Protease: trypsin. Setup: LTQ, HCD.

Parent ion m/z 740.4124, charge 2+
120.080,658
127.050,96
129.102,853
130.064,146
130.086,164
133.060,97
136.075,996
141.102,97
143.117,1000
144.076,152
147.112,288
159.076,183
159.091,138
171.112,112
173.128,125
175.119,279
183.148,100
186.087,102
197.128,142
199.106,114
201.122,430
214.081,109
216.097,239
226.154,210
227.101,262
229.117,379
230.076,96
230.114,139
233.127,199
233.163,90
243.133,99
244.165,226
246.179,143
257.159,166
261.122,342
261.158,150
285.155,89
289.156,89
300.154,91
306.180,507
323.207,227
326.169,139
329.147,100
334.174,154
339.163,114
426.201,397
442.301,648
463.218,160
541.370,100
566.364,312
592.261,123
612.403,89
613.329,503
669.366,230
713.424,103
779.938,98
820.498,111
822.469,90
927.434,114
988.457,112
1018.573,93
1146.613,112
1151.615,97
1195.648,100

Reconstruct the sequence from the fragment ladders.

The precursor at m/z 740.4124 with charge 2+ has a neutral mass of 1478.810 Da.

y series | from C-terminus | start H2O + H+ (19.018):
y1 147.112: +128.094 = K
y2 246.179: +99.067 = V
y4 442.301: +196.122 = a gap that could be P + V
y5 541.370: +99.069 = V
y6 612.403: +71.033 = A
Gap between the last y ion and the whole peptide (MH+): 867.41 = a gap of unknown composition

Series: b; read from: N-terminus; start: a proton (1.007):
b1 171.112: +170.105 = L/I with the terminal +57.02
b2 334.174: +163.062 = Y
b3 463.218: +129.044 = E
b4 592.261: +129.043 = E

Between the cleavages of b 592.261 and y 612.403, by the precursor mass: 276.16 = a gap that could be L/I + Y

The steps fix [+57.0215]-LYEE(276.16 Da)AV(196.122 Da)VK, where a mass stands for residues that they leave open. Any L could be I.

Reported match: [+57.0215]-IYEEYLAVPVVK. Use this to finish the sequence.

Gap 276.16 -> YL (276.147)
Gap 196.122 -> PV (196.121)
The peptide's calculated mass is 1478.802 Da.

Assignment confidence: 0.90
Annotation:
y1-H2O: 129.102
y1-NH3: 130.086
immonium Y: 136.075
a1: 143.117
y1: 147.112
b1: 171.112
y2: 246.179
a2: 306.180
b2: 334.174
y4: 442.301
b3: 463.218
y5: 541.370
b4: 592.261
y6: 612.403